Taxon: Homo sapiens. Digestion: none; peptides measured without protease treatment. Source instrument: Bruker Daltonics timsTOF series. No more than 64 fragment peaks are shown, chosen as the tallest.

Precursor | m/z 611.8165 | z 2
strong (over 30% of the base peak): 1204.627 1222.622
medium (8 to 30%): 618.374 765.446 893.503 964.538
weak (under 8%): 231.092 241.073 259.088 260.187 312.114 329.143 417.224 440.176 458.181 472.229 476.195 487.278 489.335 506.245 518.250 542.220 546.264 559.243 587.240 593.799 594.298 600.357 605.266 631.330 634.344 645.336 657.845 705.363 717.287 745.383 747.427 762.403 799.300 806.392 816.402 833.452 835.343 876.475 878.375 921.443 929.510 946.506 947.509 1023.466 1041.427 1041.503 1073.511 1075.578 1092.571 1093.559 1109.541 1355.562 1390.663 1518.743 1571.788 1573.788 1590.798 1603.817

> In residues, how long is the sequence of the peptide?
The peptide has 10 residues.

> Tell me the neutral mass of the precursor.
1221.618 Da, found by subtracting 1.00728 from the m/z and multiplying the difference by 2.

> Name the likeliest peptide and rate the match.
{"EEAQFETKKL": "99%"}

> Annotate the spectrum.
231.092 [a2], 241.073 [b2-H2O], 259.088 [b2], 260.187 [y2], 312.114 [b3-H2O], 329.143 [int. EAQ], 440.176 [b4-H2O], 458.181 [b4], 487.278 [int. ETKK], 489.335 [y4], 546.264 [b9++], 587.240 [b5-H2O], 600.357 [y5-H2O], 605.266 [b5], 618.374 [y5], 747.427 [y6-H2O], 765.446 [y6], 835.343 [b7], 876.475 [y7-NH3], 893.503 [y7], 946.506 [y8-H2O], 947.509 [y8-NH3], 964.538 [y8], 1073.511 [b9-H2O], 1075.578 [y9-H2O], 1093.559 [y9], 1222.622 [precursor]

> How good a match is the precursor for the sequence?
Expected m/z 611.8193; deviation -4.6 ppm.

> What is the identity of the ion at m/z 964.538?
The peak at m/z 964.538 is the ion y8, which here means the last 8 residues (AQFETKKL), charge 1+.